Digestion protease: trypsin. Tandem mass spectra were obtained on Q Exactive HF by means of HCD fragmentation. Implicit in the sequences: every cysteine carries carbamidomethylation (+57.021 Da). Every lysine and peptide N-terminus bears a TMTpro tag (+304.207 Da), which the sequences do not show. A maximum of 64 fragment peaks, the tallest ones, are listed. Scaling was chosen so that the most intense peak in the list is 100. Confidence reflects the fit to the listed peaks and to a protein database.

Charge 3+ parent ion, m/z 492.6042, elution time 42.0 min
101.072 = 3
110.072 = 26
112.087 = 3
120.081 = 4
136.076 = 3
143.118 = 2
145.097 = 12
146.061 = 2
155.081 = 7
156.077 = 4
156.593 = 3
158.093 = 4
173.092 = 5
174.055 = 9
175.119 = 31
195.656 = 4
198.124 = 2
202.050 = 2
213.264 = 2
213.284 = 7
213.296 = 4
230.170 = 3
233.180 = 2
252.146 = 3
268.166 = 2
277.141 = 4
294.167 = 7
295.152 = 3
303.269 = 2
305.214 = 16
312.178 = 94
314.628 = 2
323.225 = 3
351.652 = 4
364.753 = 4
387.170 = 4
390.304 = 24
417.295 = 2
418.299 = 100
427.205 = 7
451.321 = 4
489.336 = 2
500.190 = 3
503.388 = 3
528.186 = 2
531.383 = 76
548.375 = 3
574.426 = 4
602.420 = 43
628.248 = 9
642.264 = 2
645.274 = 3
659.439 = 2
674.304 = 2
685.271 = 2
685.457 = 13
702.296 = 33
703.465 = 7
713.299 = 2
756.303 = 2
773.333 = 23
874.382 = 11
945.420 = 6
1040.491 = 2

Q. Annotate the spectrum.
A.
110.072 → imm(H)
112.087 → imm(R-NH3)
145.097 → internal-AT-CO
155.081 → internal-AT-H2O
156.593 → y2++
158.093 → y1-NH3+
173.092 → internal-AT
175.119 → y1+
294.167 → y2-H2O+
295.152 → y2-NH3+
305.214 → cleaved tag
312.178 → y2+
314.628 → y4-NH3++
351.652 → y5++
387.170 → y6++
390.304 → a1+
418.299 → b1+
427.205 → y3+
503.388 → a2+
528.186 → internal-GW[Dioxidation]DH
531.383 → b2+
574.426 → a3+
602.420 → b3+
628.248 → y4-NH3+
645.274 → y4+
685.271 → y5-NH3+
685.457 → b4-H2O+
702.296 → y5+
703.465 → b4+
756.303 → y6-NH3+
773.333 → y6+
874.382 → y7+
945.420 → y8+
1040.491 → y9-H2O+

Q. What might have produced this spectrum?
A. ILATAGW[Dioxidation]DHR
Assignment confidence: 0.90